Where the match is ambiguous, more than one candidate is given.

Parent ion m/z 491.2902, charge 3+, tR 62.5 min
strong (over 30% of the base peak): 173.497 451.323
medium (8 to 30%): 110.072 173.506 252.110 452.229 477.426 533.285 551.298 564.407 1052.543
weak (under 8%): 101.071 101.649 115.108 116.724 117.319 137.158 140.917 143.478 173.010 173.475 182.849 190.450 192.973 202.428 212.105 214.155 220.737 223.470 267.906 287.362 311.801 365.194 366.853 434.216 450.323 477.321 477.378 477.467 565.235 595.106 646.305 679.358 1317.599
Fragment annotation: y1 (451.32), y2 (564.41), b2 (252.11), b3 (365.19), b4 (452.23), b5 (551.30), b6 (679.36), b4-18 (434.22), b5-18 (533.29), immonium Q (101.07), immonium H (110.07)
Sequences that fit:
1) HNLSVQTQIK(+304.21)	99%
PTMs: a TMTpro tag on K10
Chemical formula: C58[13C]7H111N17[15N]2O19
Calculated mass: 1470.8479 Da
Error: +0.6 ppm
Cleavages seen: 7 of 9
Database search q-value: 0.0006

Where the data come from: Sample organism: Mus musculus. The peptides result from digestion with trypsin. Fragmentation was carried out by HCD, with Orbitrap Fusion as the instrument.